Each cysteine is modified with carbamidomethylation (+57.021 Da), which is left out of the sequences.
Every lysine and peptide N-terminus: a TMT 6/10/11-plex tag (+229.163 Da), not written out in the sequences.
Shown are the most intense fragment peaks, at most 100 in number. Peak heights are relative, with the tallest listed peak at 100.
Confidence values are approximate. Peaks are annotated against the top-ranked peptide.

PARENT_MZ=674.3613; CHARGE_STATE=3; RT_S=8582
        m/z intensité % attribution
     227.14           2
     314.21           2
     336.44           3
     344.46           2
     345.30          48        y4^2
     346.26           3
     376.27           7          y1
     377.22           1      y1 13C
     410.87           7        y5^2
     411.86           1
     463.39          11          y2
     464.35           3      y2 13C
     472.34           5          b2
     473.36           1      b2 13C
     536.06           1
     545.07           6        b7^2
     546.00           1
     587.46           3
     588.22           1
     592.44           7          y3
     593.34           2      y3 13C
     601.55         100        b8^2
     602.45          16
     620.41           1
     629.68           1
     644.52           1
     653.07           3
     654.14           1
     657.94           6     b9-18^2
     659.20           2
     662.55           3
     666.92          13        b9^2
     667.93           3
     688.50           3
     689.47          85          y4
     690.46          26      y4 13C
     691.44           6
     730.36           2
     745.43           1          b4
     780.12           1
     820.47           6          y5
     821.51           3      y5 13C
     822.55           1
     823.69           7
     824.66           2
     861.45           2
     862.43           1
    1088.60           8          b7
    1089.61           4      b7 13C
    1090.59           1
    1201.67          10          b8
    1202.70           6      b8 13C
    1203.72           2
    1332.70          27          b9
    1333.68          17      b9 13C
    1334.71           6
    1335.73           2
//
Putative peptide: ELSWLDDLMPESK - 0.99
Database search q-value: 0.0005 | Order taken from the database: E1-L2, S3-W4, L5-D7

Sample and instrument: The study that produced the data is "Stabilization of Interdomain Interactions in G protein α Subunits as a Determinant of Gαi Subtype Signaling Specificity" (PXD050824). The sample is from Homo sapiens. Protein digestion was performed with trypsin. Fragmentation by CID; spectra measured on Orbitrap Fusion. Fragment m/z values are accurate only to about 0.5.